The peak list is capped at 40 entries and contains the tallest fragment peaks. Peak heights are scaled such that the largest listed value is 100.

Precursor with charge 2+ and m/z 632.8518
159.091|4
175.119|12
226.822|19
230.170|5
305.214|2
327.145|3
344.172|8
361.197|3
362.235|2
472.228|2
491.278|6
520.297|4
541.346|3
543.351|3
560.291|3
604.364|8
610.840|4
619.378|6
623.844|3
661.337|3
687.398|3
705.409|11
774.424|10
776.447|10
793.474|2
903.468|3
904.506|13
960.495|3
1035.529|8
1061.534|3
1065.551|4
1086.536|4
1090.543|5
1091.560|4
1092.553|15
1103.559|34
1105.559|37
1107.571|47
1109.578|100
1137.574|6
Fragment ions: 175.119 is y1, 361.197 is y2, 560.291 is y4, 661.337 is y5, 774.424 is y6, 903.468 is y7, 362.235 is b1, 491.278 is b2, 604.364 is b3, 705.409 is b4, 776.447 is b5, 904.506 is b6, 344.172 is y2-NH3, 472.228 is y3-NH3, 687.398 is b4-H2O, 623.844 is prec-H2O++, 159.091 is immonium W, 305.214 is intact tag
Best candidate: [TMTpro]-GELTAQWR
Match confidence: near certain
Modifications: a TMTpro tag on the N-terminus; Elemental formula: C50[13C]7H90N14[15N]2O16; Theoretical neutral mass: 1263.6896 Da; Backbone bonds with an ion: 7 of 7; Observed mass: 1263.689 Da

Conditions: Protein cleavage by trypsin. The instrument in this experiment was Orbitrap Fusion Lumos.